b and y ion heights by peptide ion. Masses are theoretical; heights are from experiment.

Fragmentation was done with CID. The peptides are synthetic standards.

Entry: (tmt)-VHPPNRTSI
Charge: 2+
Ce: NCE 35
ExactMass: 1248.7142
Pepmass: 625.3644
peak_mz;Abundance %;annotation
329.239;45.0;b1
330.705;1.0;b4 2+
392.719;7.0;y7 2+
461.249;10.0;y8 2+
466.298;81.0;b2
476.283;2.0;y4
516.301;3.0;b7 2+
559.817;15.0;b8 2+
563.350;3.0;b3
590.326;2.0;y5
687.378;9.0;y6
774.446;2.0;b5
784.431;100.0;y7
921.490;56.0;y8
$$$$

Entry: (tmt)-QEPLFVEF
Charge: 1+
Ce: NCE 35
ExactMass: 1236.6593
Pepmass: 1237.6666
peak_mz;Abundance %;annotation
358.229;7.0;b1
487.271;53.0;b2
584.324;8.0;b3
697.408;36.0;b4
751.403;8.0;y6
844.477;100.0;b5
880.445;3.0;y7
943.545;91.0;b6
1072.588;96.0;b7
$$$$

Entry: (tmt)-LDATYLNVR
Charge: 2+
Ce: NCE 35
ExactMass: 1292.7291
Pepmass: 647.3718
peak_mz;Abundance %;annotation
274.187;3.0;y2
343.254;16.0;b1
388.230;5.0;y3
458.281;84.0;b2
501.314;7.0;y4
529.318;17.0;b3
630.366;26.0;b4
664.378;8.0;y5
765.425;17.0;y6
793.429;47.0;b5
836.462;100.0;y7
906.513;27.0;b6
951.489;42.0;y8
1020.556;35.0;b7
1119.625;16.0;b8
$$$$

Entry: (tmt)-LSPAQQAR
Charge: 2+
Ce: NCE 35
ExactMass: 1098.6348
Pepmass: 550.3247
peak_mz;Abundance %;annotation
175.119;12.0;y1
246.156;2.0;y2
343.254;43.0;b1
374.215;4.0;y3
430.286;53.0;b2
502.273;6.0;y4
527.339;18.0;b3
573.310;4.0;y5
598.376;36.0;b4
670.363;69.0;y6
726.435;34.0;b5
757.395;100.0;y7
854.493;27.0;b6
925.530;29.0;b7
$$$$

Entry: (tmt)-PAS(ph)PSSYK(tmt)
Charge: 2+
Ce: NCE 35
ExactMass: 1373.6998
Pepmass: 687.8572
peak_mz;Abundance %;annotation
376.276;15.0;y1
398.260;6.0;b2
489.231;2.0;y6 2+
539.339;7.0;y2
565.258;3.0;b3
626.371;11.0;y3
662.311;2.0;b4
713.403;2.0;y4
749.343;14.0;b5
810.456;100.0;y5
977.454;2.0;y6
999.439;1.0;b7
1048.491;2.0;y7
$$$$

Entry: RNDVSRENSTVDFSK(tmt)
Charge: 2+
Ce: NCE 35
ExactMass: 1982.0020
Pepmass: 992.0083
peak_mz;Abundance %;annotation
376.276;50.0;y1
386.178;10.0;b3
429.215;2.0;b7 2+
463.308;22.0;y2
485.247;2.0;b4
486.236;2.0;b8 2+
529.752;2.0;b9 2+
563.801;2.0;y8 2+
572.279;4.0;b5
580.276;4.0;b10 2+
610.376;100.0;y3
628.322;3.0;y9 2+
629.810;4.0;b11 2+
687.324;6.0;b12 2+
706.373;6.0;y10 2+
725.403;58.0;y4
728.380;6.0;b6
749.889;5.0;y11 2+
760.858;4.0;b13 2+
799.423;8.0;y12 2+
804.374;28.0;b14 2+
824.472;5.0;y5
856.936;5.0;y13 2+
857.422;8.0;b7
913.958;21.0;y14 2+
925.519;16.0;y6
971.465;17.0;b8
1058.497;4.0;b9
1126.594;2.0;y8
1255.637;2.0;y9
1258.613;47.0;b11
1373.640;59.0;b12
1411.738;1.0;y10
1597.838;6.0;y12
1607.741;8.0;b14
1712.865;1.0;y13
1826.908;11.0;y14
$$$$

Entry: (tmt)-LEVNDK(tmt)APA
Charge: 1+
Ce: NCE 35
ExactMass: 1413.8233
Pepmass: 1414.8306
peak_mz;Abundance %;annotation
472.297;2.0;b2
571.365;2.0;b3
615.403;17.0;y4
685.408;3.0;b4
730.430;2.0;y5
800.435;25.0;b5
844.473;3.0;y6
943.541;5.0;y7
1072.584;5.0;y8
1157.693;46.0;b6
1228.730;100.0;b7
1325.783;3.0;b8
$$$$

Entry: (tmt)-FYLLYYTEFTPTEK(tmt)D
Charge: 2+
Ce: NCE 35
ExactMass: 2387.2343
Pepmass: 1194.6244
peak_mz;Abundance %;annotation
377.239;8.5;b1
491.303;18.6;y2
540.302;45.8;b2
598.306;5.1;y8 2+
620.345;10.2;y3
653.386;57.6;b3
721.393;11.9;y4
766.470;67.8;b4
811.893;3.4;y11 2+
818.446;86.4;y5
919.493;50.8;y6
924.977;10.2;y13 2+
929.533;100.0;b5
1006.509;11.9;y14 2+
1066.562;64.4;y7
1092.597;69.5;b6
1128.106;83.1;b14 2+
1296.652;57.6;y9
1322.687;16.9;b8
1459.715;45.8;y10
1469.755;23.7;b9
1570.803;32.2;b10
1622.779;40.7;y11
1735.863;22.0;y12
$$$$

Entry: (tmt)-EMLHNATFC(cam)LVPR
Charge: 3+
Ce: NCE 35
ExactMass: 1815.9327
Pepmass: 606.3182
peak_mz;Abundance %;annotation
175.119;1.0;y1
272.172;21.0;y2
322.681;1.0;y5 2+
359.213;5.0;b1
370.702;40.0;b4 2+
371.240;20.0;y3
396.215;2.0;y6 2+
427.723;100.0;b5 2+
463.242;80.0;b6 2+
482.258;3.0;y8 2+
484.324;18.0;y4
490.253;45.0;b2
513.766;32.0;b7 2+
539.279;2.0;y9 2+
587.300;15.0;b8 2+
603.337;2.0;b3
644.355;43.0;y5
664.351;2.0;y11 2+
667.315;18.0;b9 2+
723.857;21.0;b10 2+
729.871;2.0;y12 2+
740.396;23.0;b4
773.391;25.0;b11 2+
791.423;55.0;y6
821.918;4.0;b12 2+
854.439;2.0;b5
892.471;51.0;y7
925.476;2.0;b6
963.508;27.0;y8
1077.551;18.0;y9
$$$$